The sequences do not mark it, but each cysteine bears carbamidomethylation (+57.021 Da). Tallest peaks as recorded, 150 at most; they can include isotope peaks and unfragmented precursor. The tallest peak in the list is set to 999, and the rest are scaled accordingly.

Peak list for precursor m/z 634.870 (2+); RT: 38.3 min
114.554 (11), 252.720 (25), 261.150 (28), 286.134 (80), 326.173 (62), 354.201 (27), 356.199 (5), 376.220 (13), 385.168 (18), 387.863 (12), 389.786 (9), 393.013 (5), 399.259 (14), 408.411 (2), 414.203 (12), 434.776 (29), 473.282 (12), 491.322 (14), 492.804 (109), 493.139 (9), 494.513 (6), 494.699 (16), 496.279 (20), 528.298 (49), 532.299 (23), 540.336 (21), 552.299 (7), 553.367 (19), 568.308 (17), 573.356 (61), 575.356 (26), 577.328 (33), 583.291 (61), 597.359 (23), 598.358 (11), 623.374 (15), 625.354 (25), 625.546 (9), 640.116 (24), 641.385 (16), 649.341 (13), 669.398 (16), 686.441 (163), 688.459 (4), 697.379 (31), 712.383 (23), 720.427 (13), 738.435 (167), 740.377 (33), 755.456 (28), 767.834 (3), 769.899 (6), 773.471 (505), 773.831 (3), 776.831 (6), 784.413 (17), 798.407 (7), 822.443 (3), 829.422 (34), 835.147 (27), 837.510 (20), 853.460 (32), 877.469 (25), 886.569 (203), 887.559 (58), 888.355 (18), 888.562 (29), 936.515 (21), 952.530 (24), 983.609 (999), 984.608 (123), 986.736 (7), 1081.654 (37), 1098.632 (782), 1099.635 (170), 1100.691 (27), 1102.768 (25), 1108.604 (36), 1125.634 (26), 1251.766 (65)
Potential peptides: {"GIDPLSLDVLVK": 0.99}
Formula: C58H101N13O18
Monoisotopic mass: 1267.7388 Da
Bond coverage: 6 of 11
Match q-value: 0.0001
Organism: Periconia digitata
Neutral mass: 1267.725 Da
Order not fixed by the main ion series: G1-I2, D8-K12
Identified fragments: 573.356 is y5, 686.441 is y6, 773.471 is y7, 886.569 is y8, 983.609 is y9, 1098.632 is y10, 286.134 is b3, 496.279 is b5, 755.456 is y7-H2O, 434.776 is y8-H2O²⁺, 597.359 is y11-H2O²⁺, 625.354 is int PLSLDV, 984.608 is y9 isotope, 1099.635 is y10 isotope

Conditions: The sample was obtained from Periconia digitata. Proteomic data were generated to support genome annotation of the fungus Periconia digitata, grown in several liquid media. Mycelium proteins were extracted sequentially with different buffers and analysed by LC-MS/MS. Recorded for this sample: strain: Y3 (CNCM I-4278); material: mycelium. Digestion protease: trypsin. Mass spectrometer used: timsTOF Pro.